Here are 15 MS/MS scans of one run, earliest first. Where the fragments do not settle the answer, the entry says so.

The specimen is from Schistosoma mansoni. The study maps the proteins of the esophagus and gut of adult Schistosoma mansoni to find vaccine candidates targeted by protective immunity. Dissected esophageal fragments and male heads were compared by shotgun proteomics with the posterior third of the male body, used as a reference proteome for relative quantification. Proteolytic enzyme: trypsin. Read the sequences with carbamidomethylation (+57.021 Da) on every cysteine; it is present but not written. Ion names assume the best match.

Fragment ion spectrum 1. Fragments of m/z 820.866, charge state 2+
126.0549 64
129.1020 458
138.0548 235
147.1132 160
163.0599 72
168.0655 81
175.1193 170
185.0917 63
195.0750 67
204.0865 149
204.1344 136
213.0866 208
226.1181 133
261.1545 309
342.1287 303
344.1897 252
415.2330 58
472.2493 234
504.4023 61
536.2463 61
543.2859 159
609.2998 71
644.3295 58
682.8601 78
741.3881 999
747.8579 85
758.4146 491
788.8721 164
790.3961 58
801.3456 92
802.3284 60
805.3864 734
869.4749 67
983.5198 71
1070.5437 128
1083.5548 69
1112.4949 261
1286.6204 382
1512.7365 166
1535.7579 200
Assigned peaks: 147.1132 is y1+, 204.1344 is y2+, 261.1545 is y3+, 536.2463 is y6+, 805.3864 is y9+, 129.1020 is y1-H2O+, 344.1897 is y4-CH4SO+, 472.2493 is y6-CH4SO+, 543.2859 is y7-CH4SO+, 741.3881 is y9-CH4SO+, 983.5198 is y11-CH4SO+, 213.0866 is b2-H2O+, 342.1287 is b3-H2O+
Match: ETEM[Oxidation]SNKPTAGAM[Oxidation]GGK (confidence 90%)
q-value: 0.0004

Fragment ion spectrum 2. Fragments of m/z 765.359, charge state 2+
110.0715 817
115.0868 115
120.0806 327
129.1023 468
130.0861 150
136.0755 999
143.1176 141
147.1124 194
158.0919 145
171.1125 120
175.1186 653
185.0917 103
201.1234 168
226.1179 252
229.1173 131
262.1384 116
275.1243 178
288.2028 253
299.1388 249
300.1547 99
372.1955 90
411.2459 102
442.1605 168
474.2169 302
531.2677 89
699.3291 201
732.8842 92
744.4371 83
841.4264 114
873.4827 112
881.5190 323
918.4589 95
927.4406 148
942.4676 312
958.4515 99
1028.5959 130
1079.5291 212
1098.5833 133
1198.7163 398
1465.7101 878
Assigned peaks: 175.1186 is y1+, 288.2028 is y2+, 927.4406 is y7+, 158.0919 is y1-NH3+, 1079.5291 is y9-H2O+, 300.1547 is internal-EGI, 136.0755 is immonium Y
Match: M[Oxidation]REGIEEYSMLR (confidence 70%); alternatively MREGIEEYSM[Oxidation]LR (confidence 20%)

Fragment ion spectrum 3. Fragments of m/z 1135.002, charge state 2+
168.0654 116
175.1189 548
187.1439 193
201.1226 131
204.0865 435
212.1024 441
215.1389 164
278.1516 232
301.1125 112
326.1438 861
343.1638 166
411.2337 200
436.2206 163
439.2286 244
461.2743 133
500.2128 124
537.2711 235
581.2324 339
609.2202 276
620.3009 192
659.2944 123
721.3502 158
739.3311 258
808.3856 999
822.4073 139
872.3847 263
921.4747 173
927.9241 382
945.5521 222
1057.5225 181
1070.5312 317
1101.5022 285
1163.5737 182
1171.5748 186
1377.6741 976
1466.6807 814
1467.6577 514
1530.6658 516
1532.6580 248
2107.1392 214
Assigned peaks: 278.1516 is y2+, 436.2206 is y4+, 537.2711 is y5+, 872.3847 is y8+, 1530.6658 is y14+, 301.1125 is b4+, 739.3311 is b8+, 620.3009 is y6-CH4SO+, 721.3502 is y7-CH4SO+, 808.3856 is y8-CH4SO+, 927.9241 is y17-NH3++, 609.2202 is b7-NH3+
Match: AGGDPNNITEEDAISTM[Oxidation]TSAMK (confidence 90%)
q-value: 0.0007

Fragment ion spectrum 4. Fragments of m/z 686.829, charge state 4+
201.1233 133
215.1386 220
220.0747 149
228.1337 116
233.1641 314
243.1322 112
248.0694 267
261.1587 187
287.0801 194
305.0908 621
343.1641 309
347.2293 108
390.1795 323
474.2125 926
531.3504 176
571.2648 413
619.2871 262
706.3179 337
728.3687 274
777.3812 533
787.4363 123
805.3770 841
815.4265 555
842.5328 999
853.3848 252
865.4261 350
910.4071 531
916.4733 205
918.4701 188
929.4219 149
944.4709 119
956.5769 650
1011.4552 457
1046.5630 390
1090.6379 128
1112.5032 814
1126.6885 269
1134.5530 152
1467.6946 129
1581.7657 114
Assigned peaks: 929.4219 is y7+, 474.2125 is b4+, 571.2648 is b5+, 805.3770 is b7+, 918.4701 is b8+, 1467.6946 is b13+, 1581.7657 is b14+, 728.3687 is y6-CH4SO+, 865.4261 is y7-CH4SO+, 1134.5530 is b10-H2O+, 777.3812 is a7+
Match: RGEMPPHIFSISDNAYHNM[Oxidation]LQDR (confidence 90%)
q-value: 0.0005
Apparently also in the isolation window: CSGINPTIALTVK [z=2] - 248.0694 is b2+, 305.0908 is b3+, 347.2293 is y3+, 531.3504 is y5+, 842.5328 is y8+, 956.5769 is y9+, 1126.6885 is y11+

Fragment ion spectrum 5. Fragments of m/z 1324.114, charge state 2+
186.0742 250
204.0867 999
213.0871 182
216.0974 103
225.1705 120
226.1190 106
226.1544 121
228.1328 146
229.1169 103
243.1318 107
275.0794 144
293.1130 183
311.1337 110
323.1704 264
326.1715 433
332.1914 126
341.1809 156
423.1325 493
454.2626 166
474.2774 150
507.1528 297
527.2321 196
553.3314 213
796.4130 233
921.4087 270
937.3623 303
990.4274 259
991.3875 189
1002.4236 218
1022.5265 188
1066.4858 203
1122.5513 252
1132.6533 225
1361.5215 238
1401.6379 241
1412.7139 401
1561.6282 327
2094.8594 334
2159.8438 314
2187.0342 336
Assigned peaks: 2094.8594 is y16+, 226.1544 is b2+, 341.1809 is b3+, 454.2626 is b4+, 553.3314 is b5+, 796.4130 is b7+, 1561.6282 is y12-CH4SO+, 323.1704 is b3-H2O+, 990.4274 is b16-NH3++
Match: KPDIVNEIICCCNNHEIM[Oxidation]MLK (confidence 45%); alternatively KPDIVNEIICCCNNHEIMM[Oxidation]LK (confidence 40%)

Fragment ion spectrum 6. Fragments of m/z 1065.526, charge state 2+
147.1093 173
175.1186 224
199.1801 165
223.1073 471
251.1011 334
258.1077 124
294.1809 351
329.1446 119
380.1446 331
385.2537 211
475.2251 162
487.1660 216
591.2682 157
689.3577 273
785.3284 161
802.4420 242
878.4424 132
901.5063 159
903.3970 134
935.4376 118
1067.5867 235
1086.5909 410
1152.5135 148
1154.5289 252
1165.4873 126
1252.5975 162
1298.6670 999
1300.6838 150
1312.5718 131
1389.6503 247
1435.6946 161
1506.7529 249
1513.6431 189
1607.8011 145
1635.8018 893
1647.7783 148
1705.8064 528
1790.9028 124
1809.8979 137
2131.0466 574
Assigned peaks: 147.1093 is y1+, 294.1809 is y2+, 1252.5975 is y11+, 1389.6503 is y12+, 878.4424 is b7+, 1705.8064 is b15+, 199.1801 is a2+
Match: ILQEAWHVGRDEAEAMFK (confidence 60%)

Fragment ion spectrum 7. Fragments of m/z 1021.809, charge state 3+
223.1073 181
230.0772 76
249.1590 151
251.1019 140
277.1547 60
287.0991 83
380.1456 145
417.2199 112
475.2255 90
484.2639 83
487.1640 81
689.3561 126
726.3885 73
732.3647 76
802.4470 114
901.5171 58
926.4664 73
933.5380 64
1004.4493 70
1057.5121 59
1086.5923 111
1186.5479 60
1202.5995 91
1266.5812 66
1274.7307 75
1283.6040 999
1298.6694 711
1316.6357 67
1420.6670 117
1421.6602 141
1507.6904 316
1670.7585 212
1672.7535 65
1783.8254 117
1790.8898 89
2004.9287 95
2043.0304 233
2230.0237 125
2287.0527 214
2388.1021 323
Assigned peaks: 484.2639 is y4+, 726.3885 is y6+, 926.4664 is y8+, 1057.5121 is y9+, 1186.5479 is y10+, 1283.6040 is y11+, 1420.6670 is y12+, 1507.6904 is y13+, 1670.7585 is y14+, 1783.8254 is y15+, 2230.0237 is y19+, 2287.0527 is y20+, 2388.1021 is y21+, 277.1547 is b2+, 1266.5812 is y11-NH3+, 249.1590 is a2+, 223.1073 is internal-YS-CO, 230.0772 is internal-ND, 251.1019 is internal-YS, 287.0991 is internal-NDG, 1421.6602 is y12+ isotope
Match: IYNDGITGPEGYLYSHPEMAEIEATHR (confidence 99%)
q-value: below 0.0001

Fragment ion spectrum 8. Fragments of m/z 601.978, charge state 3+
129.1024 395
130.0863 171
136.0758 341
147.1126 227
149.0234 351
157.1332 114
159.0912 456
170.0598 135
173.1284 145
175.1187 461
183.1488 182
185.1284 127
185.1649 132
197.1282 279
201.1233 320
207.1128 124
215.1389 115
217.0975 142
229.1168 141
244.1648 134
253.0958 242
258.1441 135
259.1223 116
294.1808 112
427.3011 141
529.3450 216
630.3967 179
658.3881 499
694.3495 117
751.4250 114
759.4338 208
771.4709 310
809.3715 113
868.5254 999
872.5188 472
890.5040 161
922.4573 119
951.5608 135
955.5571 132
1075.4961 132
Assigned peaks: 147.1126 is y1+, 129.1024 is y1-H2O+, 130.0863 is y1-NH3+, 258.1441 is y2-H2O+, 159.0912 is immonium W
Match: QIGWEEHWLHVLEK (confidence 60%)

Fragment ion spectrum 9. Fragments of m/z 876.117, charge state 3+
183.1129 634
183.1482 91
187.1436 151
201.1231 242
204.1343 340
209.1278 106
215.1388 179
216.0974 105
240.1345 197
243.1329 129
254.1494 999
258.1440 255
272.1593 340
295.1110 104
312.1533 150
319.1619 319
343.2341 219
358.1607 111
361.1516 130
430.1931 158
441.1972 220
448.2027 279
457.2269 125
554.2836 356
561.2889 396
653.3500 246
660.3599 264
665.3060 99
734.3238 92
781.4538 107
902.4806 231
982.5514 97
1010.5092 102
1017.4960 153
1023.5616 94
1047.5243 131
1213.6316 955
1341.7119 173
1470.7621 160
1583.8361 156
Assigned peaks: 204.1343 is y2+, 319.1619 is y3+, 448.2027 is y4+, 561.2889 is y5+, 660.3599 is y6+, 902.4806 is y8+, 1017.4960 is y9+, 1213.6316 is y11+, 1341.7119 is y12+, 1470.7621 is y13+, 1583.8361 is y14+, 201.1231 is b2+, 272.1593 is b3+, 430.1931 is y4-H2O+, 183.1129 is b2-H2O+, 254.1494 is b3-H2O+, 215.1388 is internal-LE-CO, 216.0974 is internal-GGT, 240.1345 is internal-EK-H2O, 243.1329 is internal-LE, 258.1440 is internal-EK, 295.1110 is internal-YM, 312.1533 is internal-PVD, 358.1607 is internal-DEI, 441.1972 is internal-PVDE, 457.2269 is internal-VDEI, 554.2836 is internal-PVDEI, 653.3500 is internal-PVDEIV
Match: LSAVYGGTYMLEKPVDEIVIEDGK (confidence 99%)
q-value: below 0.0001

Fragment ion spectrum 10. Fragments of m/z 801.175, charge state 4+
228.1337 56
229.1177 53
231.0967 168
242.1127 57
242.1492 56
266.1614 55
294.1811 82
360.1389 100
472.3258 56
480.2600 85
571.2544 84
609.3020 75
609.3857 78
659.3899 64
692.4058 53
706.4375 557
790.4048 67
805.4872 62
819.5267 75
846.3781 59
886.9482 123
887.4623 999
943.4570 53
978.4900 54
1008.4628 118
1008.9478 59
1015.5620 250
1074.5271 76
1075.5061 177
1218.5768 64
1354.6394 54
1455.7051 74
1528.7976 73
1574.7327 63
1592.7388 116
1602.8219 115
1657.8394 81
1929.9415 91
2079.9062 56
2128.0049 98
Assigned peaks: 790.4048 is y6+, 887.4623 is y7+, 1015.5620 is y8+, 266.1614 is b2+, 692.4058 is b6+, 805.4872 is b7+, 1528.7976 is b14+, 1657.8394 is b15+, 886.9482 is b16++, 978.4900 is b18-NH3++
Match: HKELIALLHDGETAEDLSTLKPEELLMR (confidence 90%)
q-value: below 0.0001

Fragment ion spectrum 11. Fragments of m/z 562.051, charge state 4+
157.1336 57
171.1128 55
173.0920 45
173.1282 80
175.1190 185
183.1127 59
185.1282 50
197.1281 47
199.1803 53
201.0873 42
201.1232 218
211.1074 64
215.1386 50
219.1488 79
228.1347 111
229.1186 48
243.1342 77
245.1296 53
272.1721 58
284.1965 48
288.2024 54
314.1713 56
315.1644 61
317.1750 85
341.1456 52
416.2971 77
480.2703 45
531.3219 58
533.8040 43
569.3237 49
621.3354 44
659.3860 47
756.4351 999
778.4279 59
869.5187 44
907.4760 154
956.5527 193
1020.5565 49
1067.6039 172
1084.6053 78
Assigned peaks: 175.1190 is y1+, 416.2971 is y3+, 531.3219 is y4+, 659.3860 is y5+, 756.4351 is y6+, 869.5187 is y7+, 956.5527 is y8+, 1084.6053 is y9+, 228.1347 is b2+, 533.8040 is y9-H2O++, 211.1074 is b2-NH3+, 173.0920 is internal-TA, 173.1282 is internal-SL-CO, 183.1127 is internal-SL-H2O, 197.1281 is internal-LT-H2O, 201.0873 is internal-AE, 201.1232 is internal-SL, 215.1386 is internal-LT, 229.1186 is internal-DL, 315.1644 is internal-VQS, 341.1456 is internal-PQD
Match: LNAESDLTAFVQSLPQDIKR (confidence 90%)
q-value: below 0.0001

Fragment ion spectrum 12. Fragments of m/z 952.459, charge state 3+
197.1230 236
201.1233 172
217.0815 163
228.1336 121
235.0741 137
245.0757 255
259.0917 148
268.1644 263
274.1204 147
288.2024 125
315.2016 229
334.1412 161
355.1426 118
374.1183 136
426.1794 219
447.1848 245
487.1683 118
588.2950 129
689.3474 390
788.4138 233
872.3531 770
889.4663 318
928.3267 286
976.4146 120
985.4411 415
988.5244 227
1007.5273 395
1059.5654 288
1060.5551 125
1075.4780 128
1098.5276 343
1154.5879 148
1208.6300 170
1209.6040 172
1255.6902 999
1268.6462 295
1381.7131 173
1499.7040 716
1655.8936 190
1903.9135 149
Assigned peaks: 315.2016 is y3+, 588.2950 is y6+, 689.3474 is y7+, 788.4138 is y8+, 889.4663 is y9+, 988.5244 is y10+, 1059.5654 is y11+, 1255.6902 is y13+, 245.0757 is b2+, 374.1183 is b3+, 928.3267 is b8+, 201.1233 is y2-NH3+, 217.0815 is a2+, 268.1644 is internal-PVA, 355.1426 is internal-PPC, 426.1794 is internal-PPCA, 447.1848 is internal-PSFD
Match: DEEEPPCAPSFDILPVAVTVTEGSPAK (confidence 90%)
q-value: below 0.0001

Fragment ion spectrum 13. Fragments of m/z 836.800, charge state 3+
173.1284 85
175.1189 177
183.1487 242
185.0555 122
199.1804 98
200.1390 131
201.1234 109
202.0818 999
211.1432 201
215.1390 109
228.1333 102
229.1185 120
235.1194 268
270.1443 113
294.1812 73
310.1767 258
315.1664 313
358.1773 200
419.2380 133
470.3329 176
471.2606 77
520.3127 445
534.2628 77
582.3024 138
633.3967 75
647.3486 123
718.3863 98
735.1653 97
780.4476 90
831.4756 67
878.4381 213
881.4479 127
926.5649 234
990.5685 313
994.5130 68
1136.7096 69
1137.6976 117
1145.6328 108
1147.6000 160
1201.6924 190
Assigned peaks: 310.1767 is y2+, 520.3127 is y4+, 633.3967 is y5+, 990.5685 is y8+, 202.0818 is b2+, 315.1664 is b3+, 1145.6328 is b11+, 926.5649 is y8-CH4SO+, 1136.7096 is y10-CH4SO+, 185.0555 is b2-NH3+, 358.1773 is internal-PIM[Oxidation], 419.2380 is internal-IAPH, 471.2606 is internal-YPLP, 582.3024 is internal-PHLAY
Match: SNLIDIAPHLAYPLPIM[Oxidation]LPIYK (confidence 90%)
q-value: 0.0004

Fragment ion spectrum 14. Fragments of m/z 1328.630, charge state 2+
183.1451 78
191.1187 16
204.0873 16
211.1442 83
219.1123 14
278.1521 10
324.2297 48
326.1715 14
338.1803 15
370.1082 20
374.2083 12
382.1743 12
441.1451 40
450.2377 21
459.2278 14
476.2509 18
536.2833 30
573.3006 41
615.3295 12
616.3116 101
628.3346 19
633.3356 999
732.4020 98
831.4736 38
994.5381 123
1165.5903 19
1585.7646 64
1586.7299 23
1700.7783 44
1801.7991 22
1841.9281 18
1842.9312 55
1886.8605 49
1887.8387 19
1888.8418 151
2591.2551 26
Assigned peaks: 338.1803 is y2+, 536.2833 is y4+, 633.3356 is y5+, 732.4020 is y6+, 831.4736 is y7+, 994.5381 is y8+, 219.1123 is b2+, 382.1743 is b3+, 615.3295 is y5-H2O+, 616.3116 is y5-NH3+, 191.1187 is a2+, 211.1442 is internal-PL, 324.2297 is internal-PLL, 374.2083 is internal-YPL
Match: AFYPLLSTDM[Oxidation]FNMDYVVPPTYR (confidence 60%); alternatively AFYPLLSTDMFNM[Oxidation]DYVVPPTYR (confidence 30%)

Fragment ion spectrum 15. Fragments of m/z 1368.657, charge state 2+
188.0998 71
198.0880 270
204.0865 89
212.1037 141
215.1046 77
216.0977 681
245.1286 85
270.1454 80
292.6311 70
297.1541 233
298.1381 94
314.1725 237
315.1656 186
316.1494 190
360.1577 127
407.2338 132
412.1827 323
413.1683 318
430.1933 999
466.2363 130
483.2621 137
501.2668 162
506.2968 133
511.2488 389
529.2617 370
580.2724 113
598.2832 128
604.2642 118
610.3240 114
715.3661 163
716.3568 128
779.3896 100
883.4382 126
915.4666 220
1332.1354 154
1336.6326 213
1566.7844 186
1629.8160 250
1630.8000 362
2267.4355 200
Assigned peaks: 407.2338 is y3+, 1336.6326 is y10+, 216.0977 is b2+, 315.1656 is b3+, 430.1933 is b4+, 529.2617 is b5+, 715.3661 is b7+, 506.2968 is y4-CH4SO+, 915.4666 is y7-CH4SO+, 716.3568 is y11-H2O++, 1629.8160 is y13-CH4SO+, 198.0880 is b2-H2O+, 297.1541 is b3-H2O+, 298.1381 is b3-NH3+, 412.1827 is b4-H2O+, 413.1683 is b4-NH3+, 511.2488 is b5-H2O+, 610.3240 is b6-H2O+, 188.0998 is a2+, 501.2668 is a5+, 215.1046 is internal-VD, 245.1286 is internal-PF, 314.1725 is internal-VDV, 316.1494 is internal-TVD, 360.1577 is internal-DPF
Match: NTVDVVSVNDPFIDLEYM[Oxidation]VYM[Oxidation]IK (confidence 90%)
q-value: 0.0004